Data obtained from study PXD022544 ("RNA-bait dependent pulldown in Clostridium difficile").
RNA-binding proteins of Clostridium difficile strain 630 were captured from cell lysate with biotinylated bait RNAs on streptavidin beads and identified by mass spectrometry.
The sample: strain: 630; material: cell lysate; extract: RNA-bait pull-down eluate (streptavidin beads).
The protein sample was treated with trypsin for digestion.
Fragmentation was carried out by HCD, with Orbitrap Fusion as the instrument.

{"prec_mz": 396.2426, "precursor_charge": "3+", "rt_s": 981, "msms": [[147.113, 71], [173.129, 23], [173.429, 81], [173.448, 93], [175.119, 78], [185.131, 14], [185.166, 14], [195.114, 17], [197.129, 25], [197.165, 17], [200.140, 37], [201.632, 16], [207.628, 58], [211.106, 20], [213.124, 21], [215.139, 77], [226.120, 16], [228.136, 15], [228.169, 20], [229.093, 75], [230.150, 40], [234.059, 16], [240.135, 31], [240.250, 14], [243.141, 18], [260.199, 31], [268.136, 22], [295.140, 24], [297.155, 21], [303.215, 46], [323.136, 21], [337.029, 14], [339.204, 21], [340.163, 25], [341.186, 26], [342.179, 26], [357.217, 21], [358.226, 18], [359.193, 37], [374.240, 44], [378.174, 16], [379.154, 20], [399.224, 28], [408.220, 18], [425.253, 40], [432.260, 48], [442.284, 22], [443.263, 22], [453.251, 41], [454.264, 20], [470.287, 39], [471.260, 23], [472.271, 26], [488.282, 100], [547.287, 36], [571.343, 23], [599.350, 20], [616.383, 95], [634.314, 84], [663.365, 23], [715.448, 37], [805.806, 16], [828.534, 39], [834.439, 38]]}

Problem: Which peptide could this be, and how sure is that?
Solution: TKELVKNNLK
Match probability: 99%
Other possibilities: -

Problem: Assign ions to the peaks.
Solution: 488.28 y4; 616.38 y5; 147.11 y1; 374.24 y3; 230.15 b2; 828.53 y7; 470.29 y8-H2O++; 359.19 b3; 715.45 y6; 260.20 y2; 472.27 b4; 341.19 b3-H2O; 342.18 internal NNL; 571.34 b5; 471.26 y4-NH3; 357.22 y3-NH3; 213.12 b2-NH3; 599.35 y5-NH3; 454.26 b4-H2O; 358.23 y6++

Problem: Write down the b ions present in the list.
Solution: b2, b3, b4 and b5.

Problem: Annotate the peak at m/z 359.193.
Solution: At m/z 359.193 the ion is b3, which denotes the first 3 residues (TKE), charge 1+.

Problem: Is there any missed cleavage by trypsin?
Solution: 2 altogether: after K2 and K6.

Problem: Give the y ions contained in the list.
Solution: y1, y2, y3, y4, y5, y6 and y7.